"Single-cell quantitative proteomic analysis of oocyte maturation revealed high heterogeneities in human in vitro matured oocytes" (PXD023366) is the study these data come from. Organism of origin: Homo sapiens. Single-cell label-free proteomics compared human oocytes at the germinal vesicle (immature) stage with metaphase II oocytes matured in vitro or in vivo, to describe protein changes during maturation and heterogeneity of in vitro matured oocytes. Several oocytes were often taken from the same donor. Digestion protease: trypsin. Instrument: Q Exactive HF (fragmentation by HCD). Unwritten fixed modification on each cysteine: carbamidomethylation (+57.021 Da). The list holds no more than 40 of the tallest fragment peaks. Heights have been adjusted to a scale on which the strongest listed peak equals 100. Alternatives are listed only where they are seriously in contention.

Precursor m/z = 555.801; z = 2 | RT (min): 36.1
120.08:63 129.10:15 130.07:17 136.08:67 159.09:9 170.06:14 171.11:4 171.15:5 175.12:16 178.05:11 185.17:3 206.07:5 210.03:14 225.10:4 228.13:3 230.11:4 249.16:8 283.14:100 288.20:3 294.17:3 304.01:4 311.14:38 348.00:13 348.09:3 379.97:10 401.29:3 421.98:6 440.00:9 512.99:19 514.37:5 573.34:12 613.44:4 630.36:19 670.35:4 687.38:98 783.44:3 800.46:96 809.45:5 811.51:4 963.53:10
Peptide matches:
1. FYLGGPTSIR | 0.99
Modifications: none
Elemental formula: C52H79N13O14
Calculated mass: 1109.5869 Da
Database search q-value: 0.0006
Protein's organism: Homo sapiens
Measured neutral mass: 1109.587 Da
Ion assignments: [(283.14, "a2"), (687.38, "y7"), (800.46, "y8"), (136.08, "immonium Y"), (120.08, "immonium F"), (311.14, "b2"), (630.36, "y6"), (175.12, "y1"), (573.34, "y5"), (963.53, "y9"), (171.11, "int. LG"), (670.35, "y7-NH3"), (783.44, "y8-NH3"), (228.13, "int. LGG"), (288.20, "y2")]